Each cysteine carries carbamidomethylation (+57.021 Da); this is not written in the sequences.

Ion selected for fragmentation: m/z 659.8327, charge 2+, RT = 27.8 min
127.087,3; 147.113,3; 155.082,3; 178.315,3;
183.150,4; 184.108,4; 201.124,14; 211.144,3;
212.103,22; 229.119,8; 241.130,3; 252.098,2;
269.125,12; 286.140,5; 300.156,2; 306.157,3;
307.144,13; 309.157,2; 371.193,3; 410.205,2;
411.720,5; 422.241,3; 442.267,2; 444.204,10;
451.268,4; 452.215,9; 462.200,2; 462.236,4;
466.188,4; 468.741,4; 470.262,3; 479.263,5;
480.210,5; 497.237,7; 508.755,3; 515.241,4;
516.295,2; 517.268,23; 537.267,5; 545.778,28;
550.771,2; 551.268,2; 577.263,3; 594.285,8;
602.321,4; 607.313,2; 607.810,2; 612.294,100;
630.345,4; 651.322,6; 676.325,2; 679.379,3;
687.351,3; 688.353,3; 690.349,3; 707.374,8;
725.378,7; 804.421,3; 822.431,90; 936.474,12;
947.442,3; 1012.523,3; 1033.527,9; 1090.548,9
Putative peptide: DLGPNPIPAHCK
Match probability: 99%
Mods: only the fixed ones
Theoretical neutral mass: 1317.6500 Da
Error: +0.7 ppm
Bonds covered: 11 of 11
Measured neutral mass: 1317.651 Da
Order not fixed by the main ion series: none
Interpreted peaks:
- 127.087: internal GP-CO
- 147.113: y1
- 155.082: internal GP
- 183.150: internal PI-CO
- 184.108: internal PN-CO
- 201.124: a2
- 211.144: internal PI
- 212.103: internal PN
- 229.119: b2
- 269.125: internal GPN
- 286.140: b3
- 306.157: internal PAH
- 307.144: y2
- 309.157: internal PNP
- 411.720: y7^2+
- 422.241: internal PNPI
- 444.204: y3
- 466.188: internal PAHC
- 468.741: y8^2+
- 480.210: b5-NH3
- 497.237: b5
- 508.755: y9-NH3^2+
- 515.241: y4
- 516.295: internal PIPAH
- 517.268: y9^2+
- 537.267: y10-NH3^2+
- 545.778: y10^2+
- 577.263: b6-NH3
- 594.285: b6
- 602.321: y11^2+
- 612.294: y5
- 651.322: p-NH3^2+
- 676.325: internal PIPAHC
- 679.379: a7
- 690.349: b7-NH3
- 707.374: b7
- 725.378: y6
- 804.421: b8
- 822.431: y7
- 936.474: y8
- 1012.523: b10
- 1033.527: y9
- 1090.548: y10

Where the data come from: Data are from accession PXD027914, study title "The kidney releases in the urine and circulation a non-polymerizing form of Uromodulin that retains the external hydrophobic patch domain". The sample was obtained from Homo sapiens. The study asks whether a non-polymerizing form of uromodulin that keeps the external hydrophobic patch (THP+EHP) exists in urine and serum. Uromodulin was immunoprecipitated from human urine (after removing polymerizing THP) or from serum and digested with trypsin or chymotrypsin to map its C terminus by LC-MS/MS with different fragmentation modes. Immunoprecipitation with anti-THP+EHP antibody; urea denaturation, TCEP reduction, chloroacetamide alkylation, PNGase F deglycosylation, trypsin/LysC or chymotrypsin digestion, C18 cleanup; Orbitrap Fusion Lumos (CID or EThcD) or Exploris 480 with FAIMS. Conditions of this sample: method: Orbitrap Fusion Lumos, trypsin digest, EThcD. Peptides were generated by digestion with trypsin. Fragmentation was done with HCD.